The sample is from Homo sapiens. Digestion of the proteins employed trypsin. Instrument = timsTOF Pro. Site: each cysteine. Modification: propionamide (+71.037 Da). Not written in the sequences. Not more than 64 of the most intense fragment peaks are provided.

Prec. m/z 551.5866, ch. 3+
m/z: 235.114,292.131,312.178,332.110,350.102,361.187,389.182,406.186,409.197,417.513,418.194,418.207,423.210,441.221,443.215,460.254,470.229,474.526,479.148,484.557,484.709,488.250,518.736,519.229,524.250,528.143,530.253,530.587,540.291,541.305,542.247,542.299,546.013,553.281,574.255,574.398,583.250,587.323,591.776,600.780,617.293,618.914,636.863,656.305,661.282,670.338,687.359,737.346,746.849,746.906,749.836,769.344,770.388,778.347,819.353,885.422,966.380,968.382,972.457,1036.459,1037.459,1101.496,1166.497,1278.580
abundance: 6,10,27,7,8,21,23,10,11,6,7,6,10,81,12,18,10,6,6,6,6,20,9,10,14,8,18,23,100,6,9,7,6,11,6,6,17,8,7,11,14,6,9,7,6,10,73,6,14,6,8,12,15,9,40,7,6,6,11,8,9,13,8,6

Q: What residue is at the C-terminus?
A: Arginine (R).

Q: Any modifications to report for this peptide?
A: Yes, as follows: oxidation on M9.

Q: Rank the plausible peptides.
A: {"PGSFVESDM(ox)FVEHR": "99%"}

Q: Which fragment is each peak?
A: 292.131 internal GSF; 312.178 y2; 332.110 internal ESD; 350.102 internal SDM(ox); 361.187 a4; 389.182 b4; 423.210 y3-18; 441.221 y3; 460.254 a5; 479.148 internal ESDM(ox); 488.250 b5; 518.736 y8(2+); 530.253 precursor-64(3+); 530.587 precursor-64(3+) M+1; 540.291 y4; 583.250 y9(2+); 617.293 b6; 670.338 y5-17; 687.359 y5; 749.836 y12(2+); 769.344 y13-18(2+); 778.347 y13(2+); 819.353 b8; 885.422 y7-64; 966.380 b9; 972.457 y8-64; 1036.459 y8; 1037.459 y8 M+1; 1101.496 y9-64

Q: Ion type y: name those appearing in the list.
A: y2, y3, y4, y5, y8, y9, y12 and y13.

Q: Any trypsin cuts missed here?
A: Zero.

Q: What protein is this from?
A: Propionyl-CoA carboxylase beta chain, mitochondrial (PCCB, P05166), residues 76 to 89.

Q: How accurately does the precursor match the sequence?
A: Referenced to the computed m/z of 551.5840, the error is +4.8 ppm.